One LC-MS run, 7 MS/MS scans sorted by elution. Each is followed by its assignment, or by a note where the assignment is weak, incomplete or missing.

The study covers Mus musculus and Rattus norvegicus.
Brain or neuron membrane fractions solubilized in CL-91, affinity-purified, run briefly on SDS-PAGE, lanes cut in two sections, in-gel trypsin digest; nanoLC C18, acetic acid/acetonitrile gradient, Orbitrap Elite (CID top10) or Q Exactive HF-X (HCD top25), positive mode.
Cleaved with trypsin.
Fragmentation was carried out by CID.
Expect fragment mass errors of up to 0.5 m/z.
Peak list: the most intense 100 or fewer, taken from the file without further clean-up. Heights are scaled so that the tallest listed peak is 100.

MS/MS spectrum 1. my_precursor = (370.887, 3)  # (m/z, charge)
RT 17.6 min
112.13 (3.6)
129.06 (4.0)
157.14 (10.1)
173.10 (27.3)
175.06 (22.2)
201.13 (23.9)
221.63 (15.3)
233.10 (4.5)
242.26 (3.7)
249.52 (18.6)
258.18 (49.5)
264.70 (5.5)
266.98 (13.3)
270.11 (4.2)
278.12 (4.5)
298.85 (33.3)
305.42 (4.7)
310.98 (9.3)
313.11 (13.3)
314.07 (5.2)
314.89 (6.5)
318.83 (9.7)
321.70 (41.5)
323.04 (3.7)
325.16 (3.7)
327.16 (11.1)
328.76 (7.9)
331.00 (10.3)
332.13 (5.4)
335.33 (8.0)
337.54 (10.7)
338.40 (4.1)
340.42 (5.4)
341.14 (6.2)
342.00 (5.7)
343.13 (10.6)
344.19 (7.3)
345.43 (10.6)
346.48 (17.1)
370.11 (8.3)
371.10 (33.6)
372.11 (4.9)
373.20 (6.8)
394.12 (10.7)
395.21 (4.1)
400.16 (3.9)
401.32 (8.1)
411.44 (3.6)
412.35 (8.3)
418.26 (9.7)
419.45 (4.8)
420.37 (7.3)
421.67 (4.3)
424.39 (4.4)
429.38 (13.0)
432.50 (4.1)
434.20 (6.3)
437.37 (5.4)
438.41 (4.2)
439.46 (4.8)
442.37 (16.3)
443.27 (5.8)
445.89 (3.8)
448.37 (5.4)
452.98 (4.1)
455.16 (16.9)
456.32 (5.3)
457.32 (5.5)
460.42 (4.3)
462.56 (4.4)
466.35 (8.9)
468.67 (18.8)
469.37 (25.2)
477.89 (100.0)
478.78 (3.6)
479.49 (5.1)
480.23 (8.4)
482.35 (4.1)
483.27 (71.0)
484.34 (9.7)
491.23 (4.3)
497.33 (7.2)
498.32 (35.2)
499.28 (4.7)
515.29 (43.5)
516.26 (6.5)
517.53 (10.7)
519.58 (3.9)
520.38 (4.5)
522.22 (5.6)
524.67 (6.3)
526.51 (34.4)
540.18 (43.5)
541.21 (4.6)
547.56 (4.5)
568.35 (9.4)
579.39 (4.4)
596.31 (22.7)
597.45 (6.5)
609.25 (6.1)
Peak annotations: y1+ +R at 175.06 | y3+ +SR at 418.26 | y4+ +P at 515.29 | y4++ at 258.18 | y8++ at 429.38 | y9++ +P at 477.89 | b3+ +RPA at 325.16 | b4+ +S at 412.35 | b5+ +A at 483.27 | b6+ +L at 596.31 | b6++ at 298.85 | b4-H2O+ or y7++ at 394.12 | b9++ or y9-H2O++ at 468.67 | b5+ 13C at 484.34 | y4+ 13C at 516.26 | b6+ 13C at 597.45
Sequence: RPASALPSRR 99%
Molecular formula: C46H83N19O13
Calculated monoisotopic mass: 1109.6418 Da
Bond coverage: 8 of 9
Order taken from the database: S8-R9

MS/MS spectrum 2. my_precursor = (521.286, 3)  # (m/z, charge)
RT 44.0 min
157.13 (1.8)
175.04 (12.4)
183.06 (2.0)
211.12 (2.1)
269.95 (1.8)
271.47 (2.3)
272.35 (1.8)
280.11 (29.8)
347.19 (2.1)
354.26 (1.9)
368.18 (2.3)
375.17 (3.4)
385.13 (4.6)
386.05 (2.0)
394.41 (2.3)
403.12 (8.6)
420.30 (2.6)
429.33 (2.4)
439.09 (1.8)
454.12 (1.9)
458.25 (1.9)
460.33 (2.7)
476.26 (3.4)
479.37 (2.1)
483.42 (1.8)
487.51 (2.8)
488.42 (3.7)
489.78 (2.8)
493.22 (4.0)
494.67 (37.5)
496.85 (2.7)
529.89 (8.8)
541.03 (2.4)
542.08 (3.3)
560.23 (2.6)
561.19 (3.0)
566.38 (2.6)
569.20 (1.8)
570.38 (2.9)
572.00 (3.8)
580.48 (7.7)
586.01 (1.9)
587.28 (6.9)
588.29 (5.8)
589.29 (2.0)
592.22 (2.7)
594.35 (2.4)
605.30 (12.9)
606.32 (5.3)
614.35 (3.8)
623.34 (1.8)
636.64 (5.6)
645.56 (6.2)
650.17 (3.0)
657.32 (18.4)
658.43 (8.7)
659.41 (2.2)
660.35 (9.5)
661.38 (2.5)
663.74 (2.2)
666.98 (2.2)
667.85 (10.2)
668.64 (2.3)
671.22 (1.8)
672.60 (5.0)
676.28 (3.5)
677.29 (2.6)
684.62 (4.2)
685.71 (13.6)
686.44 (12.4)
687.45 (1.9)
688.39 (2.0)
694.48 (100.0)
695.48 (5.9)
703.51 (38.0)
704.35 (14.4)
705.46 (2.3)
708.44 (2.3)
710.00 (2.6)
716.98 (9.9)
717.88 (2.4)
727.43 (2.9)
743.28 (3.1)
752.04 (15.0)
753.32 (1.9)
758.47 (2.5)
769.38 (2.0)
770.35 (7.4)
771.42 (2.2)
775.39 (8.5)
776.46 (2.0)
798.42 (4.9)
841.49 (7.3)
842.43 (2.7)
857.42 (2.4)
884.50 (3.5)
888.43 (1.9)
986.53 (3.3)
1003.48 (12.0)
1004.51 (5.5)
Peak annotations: y1+ +R at 175.04 | y3+ +LD at 403.12 | y4++ +R at 280.11 | y8++ at 479.37 | y9++ +T at 529.89 | y10++ +E at 594.35 | y11++ +F at 667.85 | y12++ +A at 703.51 | b3+ +RAF at 375.17 | b5+ +ET at 605.30 | b7+ +VA at 775.39 | b8+ +I at 888.43 | b9+ +D at 1003.48 | b12++ +RLD at 694.48 | y5-NH3+ at 657.32 | b2-NH3+ at 211.12 | b5-H2O+ at 587.28 | a3+ at 347.19 | b5+ 13C at 606.32 | y5-NH3+ 13C at 658.43 | b7+ 13C at 776.46 | b9+ 13C at 1004.51
Sequence: RAFETVAIDRLDR 50% / RAFETVALDRLDR 50%
The I/L forms fit the peaks equally well.

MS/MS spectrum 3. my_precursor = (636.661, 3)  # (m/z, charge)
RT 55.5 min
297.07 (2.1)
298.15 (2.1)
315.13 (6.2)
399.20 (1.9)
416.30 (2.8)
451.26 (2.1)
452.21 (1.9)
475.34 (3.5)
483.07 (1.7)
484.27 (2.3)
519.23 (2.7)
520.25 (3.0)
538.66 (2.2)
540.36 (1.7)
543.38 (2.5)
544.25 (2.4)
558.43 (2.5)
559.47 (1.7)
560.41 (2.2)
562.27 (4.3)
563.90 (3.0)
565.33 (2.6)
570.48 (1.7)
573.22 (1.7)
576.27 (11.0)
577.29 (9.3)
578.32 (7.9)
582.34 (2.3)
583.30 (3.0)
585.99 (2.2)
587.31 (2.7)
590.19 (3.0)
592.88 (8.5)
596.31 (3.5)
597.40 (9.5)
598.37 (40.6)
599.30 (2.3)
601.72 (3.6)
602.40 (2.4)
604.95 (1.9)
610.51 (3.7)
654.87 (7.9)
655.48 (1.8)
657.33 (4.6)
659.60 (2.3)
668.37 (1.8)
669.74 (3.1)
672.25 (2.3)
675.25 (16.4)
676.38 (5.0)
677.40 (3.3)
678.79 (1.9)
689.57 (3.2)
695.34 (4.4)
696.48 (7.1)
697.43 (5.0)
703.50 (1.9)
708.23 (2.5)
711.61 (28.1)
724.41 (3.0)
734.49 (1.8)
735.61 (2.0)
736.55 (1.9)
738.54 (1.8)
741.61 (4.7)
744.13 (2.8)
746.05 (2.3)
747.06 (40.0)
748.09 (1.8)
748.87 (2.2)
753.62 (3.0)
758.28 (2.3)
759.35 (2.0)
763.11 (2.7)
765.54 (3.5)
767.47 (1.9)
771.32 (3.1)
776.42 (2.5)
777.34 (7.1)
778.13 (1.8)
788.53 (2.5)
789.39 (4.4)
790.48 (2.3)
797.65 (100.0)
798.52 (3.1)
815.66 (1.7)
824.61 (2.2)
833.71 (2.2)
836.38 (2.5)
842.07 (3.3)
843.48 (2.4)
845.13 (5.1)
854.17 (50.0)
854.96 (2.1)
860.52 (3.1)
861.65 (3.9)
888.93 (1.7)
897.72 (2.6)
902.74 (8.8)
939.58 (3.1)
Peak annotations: y4+ at 475.34 | y10++ at 597.40 | y12++ +LD at 711.61 | y13++ +A at 747.06 | y14++ +T at 797.65 | y15++ +L at 854.17 | b3+ +NSL at 315.13 | b4+ +T at 416.30 | y16-H2O+++ at 592.88
Sequence: NSLTALDDNQFVDISKK 99%
Molecular formula: C82H134N22O30
Calculated monoisotopic mass: 1906.9636 Da
Bond coverage: 6 of 16
Protein: Catenin alpha-3 (Ctnna3, Q65CL1)
Position in protein: 596-612
Order taken from the database: N1-S2, L6-D7, D8-D13, I14-K17

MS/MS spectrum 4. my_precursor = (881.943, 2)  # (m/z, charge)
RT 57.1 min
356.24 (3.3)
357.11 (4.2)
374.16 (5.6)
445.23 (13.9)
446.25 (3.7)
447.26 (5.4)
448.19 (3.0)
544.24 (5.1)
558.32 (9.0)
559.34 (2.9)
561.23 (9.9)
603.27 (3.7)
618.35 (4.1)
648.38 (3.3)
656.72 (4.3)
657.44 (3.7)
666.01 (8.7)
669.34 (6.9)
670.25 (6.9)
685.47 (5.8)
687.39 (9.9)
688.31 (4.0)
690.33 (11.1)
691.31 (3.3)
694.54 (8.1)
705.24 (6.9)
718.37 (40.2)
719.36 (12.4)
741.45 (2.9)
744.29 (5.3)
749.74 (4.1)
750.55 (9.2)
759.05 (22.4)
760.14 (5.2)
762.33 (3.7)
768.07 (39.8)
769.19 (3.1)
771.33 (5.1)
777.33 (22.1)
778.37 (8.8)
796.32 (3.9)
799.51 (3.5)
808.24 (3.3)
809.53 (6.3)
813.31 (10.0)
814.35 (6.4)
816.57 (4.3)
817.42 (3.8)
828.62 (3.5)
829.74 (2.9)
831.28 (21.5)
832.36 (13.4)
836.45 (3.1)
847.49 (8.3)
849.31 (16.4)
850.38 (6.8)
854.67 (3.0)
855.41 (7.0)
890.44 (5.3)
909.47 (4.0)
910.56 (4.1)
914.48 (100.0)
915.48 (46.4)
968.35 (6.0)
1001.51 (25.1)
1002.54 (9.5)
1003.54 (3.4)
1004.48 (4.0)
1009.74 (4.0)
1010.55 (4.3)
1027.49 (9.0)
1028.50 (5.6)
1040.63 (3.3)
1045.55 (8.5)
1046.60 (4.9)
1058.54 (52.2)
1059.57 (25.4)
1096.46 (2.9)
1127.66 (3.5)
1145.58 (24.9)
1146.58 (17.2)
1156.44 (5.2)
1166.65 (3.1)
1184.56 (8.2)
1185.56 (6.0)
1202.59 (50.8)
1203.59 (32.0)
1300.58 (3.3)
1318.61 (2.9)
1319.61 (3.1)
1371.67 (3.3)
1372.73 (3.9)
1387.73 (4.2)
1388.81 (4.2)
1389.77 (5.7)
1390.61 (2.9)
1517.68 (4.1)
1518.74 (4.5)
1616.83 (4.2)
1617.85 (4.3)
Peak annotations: y3+ +QVK at 374.16 | y4+ +A at 445.23 | y5+ +L at 558.32 | y6+ +C(cam) at 718.37 | y7+ +V at 817.42 | y8+ +P at 914.48 | y9+ +S at 1001.51 | y10+ +G at 1058.54 | y11+ +S at 1145.58 | y12+ +G at 1202.59 | y13++ +Q at 666.01 | y14+ +G at 1387.73 | y14++ at 694.54 | y15++ +F at 768.07 | b5+ at 561.23 | b6+ +G at 618.35 | b7+ +S at 705.24 | b8+ +G at 762.33 | b9+ +S at 849.31 | b11+ +PV at 1045.55 | b13+ +C(cam)L at 1318.61 | b14+ +A at 1389.77 | b16+ +QV at 1616.83 | y3-H2O+ at 356.24 | y7-H2O+ at 799.51 | y12-H2O+ at 1184.56 | y15-H2O++ at 759.05 | b5-NH3+ at 544.24 | b7-H2O+ at 687.39 | b8-H2O+ at 744.29 | b9-H2O+ at 831.28 | b11-H2O+ at 1027.49 | b13-H2O+ at 1300.58 | b14-H2O+ at 1371.67 | y4+ 13C at 446.25 | y5+ 13C at 559.34 | y6+ 13C at 719.36 | b9+ 13C at 850.38 | y8+ 13C at 915.48 | y9+ 13C at 1002.54 | b11+ 13C at 1046.60 | y10+ 13C at 1059.57 | y11+ 13C at 1146.58 | y12+ 13C at 1203.59 | y14+ 13C at 1388.81 | b14+ 13C at 1390.61 | b16+ 13C at 1617.85
Sequence: LDFGQGSGSPVC(cam)LAQVK 99%
Molecular formula: C76H123N21O25S
Calculated monoisotopic mass: 1761.8720 Da
Bond coverage: 14 of 16
Order taken from the database: L1-D2, Q15-V16

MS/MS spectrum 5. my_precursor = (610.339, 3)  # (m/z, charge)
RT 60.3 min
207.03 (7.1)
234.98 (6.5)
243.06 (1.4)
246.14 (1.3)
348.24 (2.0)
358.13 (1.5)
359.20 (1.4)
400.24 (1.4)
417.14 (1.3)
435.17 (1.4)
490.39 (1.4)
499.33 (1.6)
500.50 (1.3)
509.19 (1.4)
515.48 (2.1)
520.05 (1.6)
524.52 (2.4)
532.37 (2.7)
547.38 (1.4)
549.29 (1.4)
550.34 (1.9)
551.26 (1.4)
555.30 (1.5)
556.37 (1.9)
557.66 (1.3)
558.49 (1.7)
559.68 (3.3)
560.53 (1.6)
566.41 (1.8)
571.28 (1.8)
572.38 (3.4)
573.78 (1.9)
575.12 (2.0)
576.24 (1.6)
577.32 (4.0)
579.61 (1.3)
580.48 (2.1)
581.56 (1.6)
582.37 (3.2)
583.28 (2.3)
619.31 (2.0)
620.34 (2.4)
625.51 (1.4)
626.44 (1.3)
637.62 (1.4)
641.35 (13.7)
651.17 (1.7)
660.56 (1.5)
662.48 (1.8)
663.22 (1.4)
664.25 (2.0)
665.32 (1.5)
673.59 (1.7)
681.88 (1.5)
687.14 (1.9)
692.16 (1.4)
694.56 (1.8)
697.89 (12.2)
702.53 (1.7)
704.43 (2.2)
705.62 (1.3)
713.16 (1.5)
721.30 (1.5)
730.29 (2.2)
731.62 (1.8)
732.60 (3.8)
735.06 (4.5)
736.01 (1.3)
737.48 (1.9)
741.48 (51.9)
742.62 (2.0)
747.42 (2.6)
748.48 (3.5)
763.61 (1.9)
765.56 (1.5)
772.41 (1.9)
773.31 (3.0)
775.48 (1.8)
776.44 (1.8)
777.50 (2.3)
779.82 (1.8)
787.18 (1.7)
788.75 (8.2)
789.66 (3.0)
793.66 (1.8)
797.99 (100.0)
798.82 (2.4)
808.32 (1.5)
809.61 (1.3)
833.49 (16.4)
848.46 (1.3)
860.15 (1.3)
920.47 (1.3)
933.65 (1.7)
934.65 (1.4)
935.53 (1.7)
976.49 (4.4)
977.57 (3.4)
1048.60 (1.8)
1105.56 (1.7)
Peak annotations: y5+ at 572.38 | y10++ at 559.68 | y11++ +Y at 641.35 | y12++ +L at 697.89 | y13++ +S at 741.48 | y14++ +L at 797.99 | b2+ +YA at 234.98 | b3+ +L at 348.24 | b11-H2O++ at 620.34 | a2+ at 207.03 | y7+ or y14-H2O++ at 788.75
Sequence: YALSLYTQTTDALIKK 99%
Molecular formula: C84H137N19O26
Calculated monoisotopic mass: 1827.9982 Da
Bond coverage: 6 of 15
Order taken from the database: Y1-A2, T7-D11, A12-K16

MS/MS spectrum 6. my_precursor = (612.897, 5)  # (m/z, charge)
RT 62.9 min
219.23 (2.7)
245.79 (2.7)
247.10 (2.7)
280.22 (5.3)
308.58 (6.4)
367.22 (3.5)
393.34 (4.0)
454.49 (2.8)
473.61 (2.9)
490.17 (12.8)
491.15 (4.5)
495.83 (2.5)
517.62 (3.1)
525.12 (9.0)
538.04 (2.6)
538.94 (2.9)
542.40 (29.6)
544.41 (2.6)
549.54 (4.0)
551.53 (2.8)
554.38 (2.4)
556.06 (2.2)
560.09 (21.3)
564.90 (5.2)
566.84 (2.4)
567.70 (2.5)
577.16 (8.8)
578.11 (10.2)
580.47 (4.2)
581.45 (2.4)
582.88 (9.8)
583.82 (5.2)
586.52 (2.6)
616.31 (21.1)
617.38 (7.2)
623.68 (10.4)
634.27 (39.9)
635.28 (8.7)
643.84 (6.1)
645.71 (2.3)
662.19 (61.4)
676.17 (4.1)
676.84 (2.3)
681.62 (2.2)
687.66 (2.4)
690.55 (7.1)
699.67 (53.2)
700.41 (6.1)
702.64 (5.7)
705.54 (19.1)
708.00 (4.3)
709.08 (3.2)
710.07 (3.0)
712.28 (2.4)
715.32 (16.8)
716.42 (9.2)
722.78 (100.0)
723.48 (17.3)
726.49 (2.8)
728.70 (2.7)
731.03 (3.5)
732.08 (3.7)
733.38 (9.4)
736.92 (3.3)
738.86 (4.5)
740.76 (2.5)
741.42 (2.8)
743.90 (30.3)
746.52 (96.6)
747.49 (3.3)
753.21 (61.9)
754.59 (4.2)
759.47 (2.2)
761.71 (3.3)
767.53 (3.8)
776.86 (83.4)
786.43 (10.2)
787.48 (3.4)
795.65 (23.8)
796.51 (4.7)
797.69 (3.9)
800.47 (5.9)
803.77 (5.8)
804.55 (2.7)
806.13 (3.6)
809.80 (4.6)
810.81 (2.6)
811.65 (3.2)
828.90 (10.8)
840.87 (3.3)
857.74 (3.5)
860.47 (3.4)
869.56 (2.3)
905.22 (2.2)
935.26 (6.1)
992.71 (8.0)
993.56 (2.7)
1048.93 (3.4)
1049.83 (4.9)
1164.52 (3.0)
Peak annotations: y4+ at 490.17 | y5+ +S at 577.16 | y6+ +G at 634.27 | y7+ +V at 733.38 | b16+++ at 623.68 | b17++ +D at 992.71 | b17+++ at 662.19 | b18+++ +L at 699.67 | b19+++ +C(cam) at 753.21 | b20+++ +A at 776.86 | b22+++ +VG at 828.90 | y5-NH3+ at 560.09 | y6-H2O+ at 616.31 | y7-H2O+ at 715.32 | y8-H2O+ at 786.43 | y4+ 13C at 491.15 | y6-H2O+ 13C at 617.38 | y6+ 13C at 635.28 | y7-H2O+ 13C at 716.42 | y8-H2O+ 13C at 787.48
Sequence: SRNDLIHAEEGEDRFVDLC(cam)AVGSPFAR 99%
Molecular formula: C130H202N40O44S
Calculated monoisotopic mass: 3059.4519 Da
Bond coverage: 8 of 26
Protein: Voltage-dependent N-type calcium channel subunit alpha-1B (Cacna1b, O55017)
Position in protein: 424-450
Order taken from the database: S1-V16, P24-R27

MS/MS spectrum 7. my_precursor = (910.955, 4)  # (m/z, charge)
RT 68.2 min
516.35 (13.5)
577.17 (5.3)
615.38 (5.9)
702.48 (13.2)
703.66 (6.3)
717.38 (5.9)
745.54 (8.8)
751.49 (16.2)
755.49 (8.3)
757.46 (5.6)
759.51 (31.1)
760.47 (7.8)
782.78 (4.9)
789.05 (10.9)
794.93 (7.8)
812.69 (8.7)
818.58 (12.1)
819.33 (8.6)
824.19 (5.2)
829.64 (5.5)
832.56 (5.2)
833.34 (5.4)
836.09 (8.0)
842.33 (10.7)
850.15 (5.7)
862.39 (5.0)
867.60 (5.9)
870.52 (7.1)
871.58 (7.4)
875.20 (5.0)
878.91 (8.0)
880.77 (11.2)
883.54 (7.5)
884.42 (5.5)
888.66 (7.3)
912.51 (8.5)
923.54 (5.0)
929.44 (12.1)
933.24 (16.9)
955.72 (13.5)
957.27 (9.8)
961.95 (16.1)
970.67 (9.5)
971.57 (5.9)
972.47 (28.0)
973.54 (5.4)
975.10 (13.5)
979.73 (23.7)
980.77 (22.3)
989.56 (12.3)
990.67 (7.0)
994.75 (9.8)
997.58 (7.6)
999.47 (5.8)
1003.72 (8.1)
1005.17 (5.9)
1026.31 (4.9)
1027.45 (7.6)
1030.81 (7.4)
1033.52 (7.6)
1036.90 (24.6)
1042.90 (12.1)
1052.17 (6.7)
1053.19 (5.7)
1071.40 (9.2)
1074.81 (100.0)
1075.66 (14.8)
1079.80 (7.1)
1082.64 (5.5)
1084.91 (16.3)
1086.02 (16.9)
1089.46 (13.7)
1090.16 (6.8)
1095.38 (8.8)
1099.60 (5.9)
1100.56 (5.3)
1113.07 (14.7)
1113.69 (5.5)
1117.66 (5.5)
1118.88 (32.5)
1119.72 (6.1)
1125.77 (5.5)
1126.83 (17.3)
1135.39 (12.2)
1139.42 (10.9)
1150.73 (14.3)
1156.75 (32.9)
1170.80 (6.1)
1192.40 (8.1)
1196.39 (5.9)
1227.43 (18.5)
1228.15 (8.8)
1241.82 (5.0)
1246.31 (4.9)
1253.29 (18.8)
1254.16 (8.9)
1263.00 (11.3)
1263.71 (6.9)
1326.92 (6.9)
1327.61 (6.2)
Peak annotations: y4+ at 516.35 | y5+ +V at 615.38 | y6+ +S at 702.48 | y7+ +G at 759.51 | y8+ +E at 888.66 | y9+ +T at 989.56 | y10+ +Q at 1117.66 | b7+ at 755.49 | b15++ at 836.09 | b18++ +GET at 979.73 | b20++ +PL at 1084.91 | b21++ +T at 1135.39 | b23++ +LA at 1227.43 | b24++ +A at 1263.00 | b32+++ at 1118.88 | y8-H2O+ at 870.52 | y10-H2O+ at 1099.60 | b18-H2O++ at 970.67 | y6+ 13C at 703.66 | y7+ 13C at 760.47 | y9+ 13C at 990.67
Sequence: LLDKGLDPNYHDSDSGETPLTLAAQTEGSVEVIR 99%
Molecular formula: C156H250N42O58
Calculated monoisotopic mass: 3639.7904 Da
Bond coverage: 14 of 33
Order taken from the database: L1-D7, P8-S15, G16-T18, P19-L20, L22-A23, E31-V32, I33-R34